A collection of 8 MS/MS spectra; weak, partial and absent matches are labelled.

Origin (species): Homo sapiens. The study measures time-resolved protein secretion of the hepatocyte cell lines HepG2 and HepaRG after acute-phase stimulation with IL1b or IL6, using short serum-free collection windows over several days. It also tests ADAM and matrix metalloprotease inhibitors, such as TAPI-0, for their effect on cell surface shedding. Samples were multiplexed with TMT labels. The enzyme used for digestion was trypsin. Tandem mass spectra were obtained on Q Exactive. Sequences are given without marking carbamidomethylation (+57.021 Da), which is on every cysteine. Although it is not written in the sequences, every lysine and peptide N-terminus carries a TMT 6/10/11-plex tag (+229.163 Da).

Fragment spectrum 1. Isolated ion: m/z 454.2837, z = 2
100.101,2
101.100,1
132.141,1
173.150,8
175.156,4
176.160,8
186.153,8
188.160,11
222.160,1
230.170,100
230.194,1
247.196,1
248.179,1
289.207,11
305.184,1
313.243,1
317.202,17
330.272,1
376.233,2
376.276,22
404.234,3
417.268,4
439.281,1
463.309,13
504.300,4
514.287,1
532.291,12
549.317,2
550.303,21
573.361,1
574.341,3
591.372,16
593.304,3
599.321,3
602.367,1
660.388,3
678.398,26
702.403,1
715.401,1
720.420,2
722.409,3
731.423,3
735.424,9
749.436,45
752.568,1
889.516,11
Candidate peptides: unassigned
Observed mass: 906.553 Da

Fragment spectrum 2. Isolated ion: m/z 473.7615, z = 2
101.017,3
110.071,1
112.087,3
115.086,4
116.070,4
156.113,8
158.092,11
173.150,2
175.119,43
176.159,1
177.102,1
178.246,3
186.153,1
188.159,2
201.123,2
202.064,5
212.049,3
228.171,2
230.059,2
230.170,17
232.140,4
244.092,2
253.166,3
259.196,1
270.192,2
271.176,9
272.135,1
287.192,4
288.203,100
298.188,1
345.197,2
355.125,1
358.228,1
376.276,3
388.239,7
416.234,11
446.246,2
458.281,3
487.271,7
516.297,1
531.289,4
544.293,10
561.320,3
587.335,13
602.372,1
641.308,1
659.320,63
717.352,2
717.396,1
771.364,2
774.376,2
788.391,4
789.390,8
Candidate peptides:
1. GEAGDLR | 75%
Observed mass: 945.508 Da
Peak identities:
175.119,y1
288.203,y2
531.289,y5
287.192,b1
416.234,b2
487.271,b3
544.293,b4
659.320,b5
158.092,y1-NH3
270.192,y2-H2O
271.176,y2-NH3
641.308,b5-H2O
259.196,a1
388.239,a2
516.297,a4
244.092,internal AGD
112.087,Imm-R-NH3
230.170,tag ion

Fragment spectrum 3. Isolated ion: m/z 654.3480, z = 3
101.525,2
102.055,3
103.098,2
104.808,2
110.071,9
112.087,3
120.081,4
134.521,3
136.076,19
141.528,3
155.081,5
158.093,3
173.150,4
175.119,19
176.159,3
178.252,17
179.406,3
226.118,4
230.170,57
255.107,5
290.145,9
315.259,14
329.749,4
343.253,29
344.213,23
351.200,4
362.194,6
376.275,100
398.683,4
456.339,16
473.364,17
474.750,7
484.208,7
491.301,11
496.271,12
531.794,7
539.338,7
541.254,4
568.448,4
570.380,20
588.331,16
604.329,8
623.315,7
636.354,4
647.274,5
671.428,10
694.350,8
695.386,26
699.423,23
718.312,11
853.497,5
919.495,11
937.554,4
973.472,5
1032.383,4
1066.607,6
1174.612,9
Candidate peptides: unidentified
Observed mass: 1960.022 Da

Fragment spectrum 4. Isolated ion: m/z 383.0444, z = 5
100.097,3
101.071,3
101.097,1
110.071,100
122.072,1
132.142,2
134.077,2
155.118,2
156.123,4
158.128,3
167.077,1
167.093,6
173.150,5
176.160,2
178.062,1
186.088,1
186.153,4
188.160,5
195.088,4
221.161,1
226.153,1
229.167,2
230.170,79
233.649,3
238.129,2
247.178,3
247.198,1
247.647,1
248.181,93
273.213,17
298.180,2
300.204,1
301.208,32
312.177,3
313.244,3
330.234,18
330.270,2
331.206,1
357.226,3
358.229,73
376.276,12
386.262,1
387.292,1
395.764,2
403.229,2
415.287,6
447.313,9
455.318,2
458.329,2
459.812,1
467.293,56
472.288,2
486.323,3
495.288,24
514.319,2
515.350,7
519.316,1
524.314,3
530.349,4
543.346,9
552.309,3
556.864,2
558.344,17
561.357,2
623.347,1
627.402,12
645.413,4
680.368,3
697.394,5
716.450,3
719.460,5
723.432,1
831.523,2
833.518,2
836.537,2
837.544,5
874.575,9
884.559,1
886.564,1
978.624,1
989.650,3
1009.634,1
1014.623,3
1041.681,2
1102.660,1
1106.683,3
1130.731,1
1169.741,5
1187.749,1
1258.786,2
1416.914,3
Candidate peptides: no confident match
Observed mass: 1910.186 Da

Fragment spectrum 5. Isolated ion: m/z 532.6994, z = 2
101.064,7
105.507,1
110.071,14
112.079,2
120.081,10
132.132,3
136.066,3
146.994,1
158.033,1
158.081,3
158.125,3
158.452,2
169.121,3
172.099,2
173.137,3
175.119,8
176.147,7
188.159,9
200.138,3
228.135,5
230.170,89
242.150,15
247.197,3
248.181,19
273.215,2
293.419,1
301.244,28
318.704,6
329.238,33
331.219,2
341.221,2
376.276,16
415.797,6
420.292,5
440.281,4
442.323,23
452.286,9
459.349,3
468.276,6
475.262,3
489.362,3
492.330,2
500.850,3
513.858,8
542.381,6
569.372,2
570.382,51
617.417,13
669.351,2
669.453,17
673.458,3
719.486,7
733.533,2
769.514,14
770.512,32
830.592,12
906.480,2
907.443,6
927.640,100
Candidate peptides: not identified
Observed mass: 1063.384 Da

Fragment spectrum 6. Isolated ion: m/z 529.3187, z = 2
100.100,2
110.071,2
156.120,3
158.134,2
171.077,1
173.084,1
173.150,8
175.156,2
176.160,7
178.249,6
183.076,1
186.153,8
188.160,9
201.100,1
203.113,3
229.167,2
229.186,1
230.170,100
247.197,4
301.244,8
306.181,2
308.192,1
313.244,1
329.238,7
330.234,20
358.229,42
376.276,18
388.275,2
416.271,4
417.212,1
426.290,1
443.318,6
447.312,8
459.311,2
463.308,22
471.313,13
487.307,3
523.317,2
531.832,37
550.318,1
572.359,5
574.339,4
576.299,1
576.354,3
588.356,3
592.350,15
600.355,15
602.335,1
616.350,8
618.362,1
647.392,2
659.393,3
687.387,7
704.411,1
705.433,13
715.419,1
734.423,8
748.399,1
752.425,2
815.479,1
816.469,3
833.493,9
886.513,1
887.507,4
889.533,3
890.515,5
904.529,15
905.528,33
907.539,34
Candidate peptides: not identified
Observed mass: 1056.623 Da

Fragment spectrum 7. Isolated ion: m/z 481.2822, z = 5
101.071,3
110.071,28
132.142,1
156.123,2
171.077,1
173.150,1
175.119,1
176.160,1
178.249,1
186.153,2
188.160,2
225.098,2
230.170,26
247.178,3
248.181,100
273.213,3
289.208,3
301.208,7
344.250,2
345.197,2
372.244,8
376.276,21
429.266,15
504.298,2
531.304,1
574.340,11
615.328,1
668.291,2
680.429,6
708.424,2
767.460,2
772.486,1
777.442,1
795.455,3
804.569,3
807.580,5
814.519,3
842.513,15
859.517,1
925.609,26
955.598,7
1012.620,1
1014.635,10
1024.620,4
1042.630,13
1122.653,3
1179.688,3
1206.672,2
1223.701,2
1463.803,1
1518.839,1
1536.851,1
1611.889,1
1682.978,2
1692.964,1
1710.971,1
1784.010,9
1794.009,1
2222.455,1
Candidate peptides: none found
Observed mass: 2401.375 Da

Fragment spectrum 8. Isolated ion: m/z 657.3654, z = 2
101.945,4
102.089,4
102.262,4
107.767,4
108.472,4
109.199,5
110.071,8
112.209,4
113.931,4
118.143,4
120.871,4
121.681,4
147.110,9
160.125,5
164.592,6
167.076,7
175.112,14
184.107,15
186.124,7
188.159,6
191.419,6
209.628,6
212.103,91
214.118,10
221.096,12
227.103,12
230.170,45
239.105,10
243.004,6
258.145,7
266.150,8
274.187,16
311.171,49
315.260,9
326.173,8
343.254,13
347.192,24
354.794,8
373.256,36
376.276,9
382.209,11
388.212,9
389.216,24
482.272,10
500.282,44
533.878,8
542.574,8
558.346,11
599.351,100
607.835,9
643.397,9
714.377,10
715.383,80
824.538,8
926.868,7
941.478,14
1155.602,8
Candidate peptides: no confident match
Observed mass: 1312.716 Da